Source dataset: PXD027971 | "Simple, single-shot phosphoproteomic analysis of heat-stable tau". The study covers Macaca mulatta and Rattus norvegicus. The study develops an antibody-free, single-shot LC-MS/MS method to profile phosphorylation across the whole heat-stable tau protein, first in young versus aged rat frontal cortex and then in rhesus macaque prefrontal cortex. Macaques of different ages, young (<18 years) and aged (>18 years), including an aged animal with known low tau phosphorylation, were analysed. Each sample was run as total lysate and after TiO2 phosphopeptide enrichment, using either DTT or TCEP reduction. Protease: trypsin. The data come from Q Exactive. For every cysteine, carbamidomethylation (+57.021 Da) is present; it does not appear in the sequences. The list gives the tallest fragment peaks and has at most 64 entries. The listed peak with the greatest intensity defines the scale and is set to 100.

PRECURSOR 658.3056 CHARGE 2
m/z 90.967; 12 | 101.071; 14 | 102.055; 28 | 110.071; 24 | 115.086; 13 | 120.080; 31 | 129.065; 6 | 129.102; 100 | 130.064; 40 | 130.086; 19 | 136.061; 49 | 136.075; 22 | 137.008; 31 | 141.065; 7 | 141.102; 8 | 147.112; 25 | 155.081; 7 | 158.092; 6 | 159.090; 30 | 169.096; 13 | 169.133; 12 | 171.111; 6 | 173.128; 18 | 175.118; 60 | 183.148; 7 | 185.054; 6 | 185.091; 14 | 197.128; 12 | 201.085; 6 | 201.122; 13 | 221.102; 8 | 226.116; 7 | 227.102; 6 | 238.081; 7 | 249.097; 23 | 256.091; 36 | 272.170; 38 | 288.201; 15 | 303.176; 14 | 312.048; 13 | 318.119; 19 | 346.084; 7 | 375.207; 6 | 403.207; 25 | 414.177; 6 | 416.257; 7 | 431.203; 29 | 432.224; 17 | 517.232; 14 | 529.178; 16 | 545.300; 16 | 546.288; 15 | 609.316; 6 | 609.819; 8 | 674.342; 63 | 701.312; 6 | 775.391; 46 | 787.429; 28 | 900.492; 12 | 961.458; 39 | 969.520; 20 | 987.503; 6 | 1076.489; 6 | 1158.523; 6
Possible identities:
- [Gln->pyro-Glu]-QHS[Phospho]LLQEELR [secure]
Precursor mass error: -0.2 ppm
Organism: Rattus norvegicus
Observed mass: 1314.597 Da
Order not shown by the fragments: Q1-H2, S3-L4
Fragment assignments:
- 175.118: y1
- 288.201: y2
- 546.288: y4
- 674.342: y5
- 787.429: y6
- 249.097: b2
- 529.178: b4
- 158.092: y1-NH3
- 969.520: y8-H3PO4
- 318.119: b3-H3PO4
- 431.203: b4-H3PO4
- 221.102: a2
- 609.316: parent-H3PO4++
- 101.071: imm. Q
- 102.055: imm. E
- 110.071: imm. H
- 609.819: parent-H3PO4++ M+1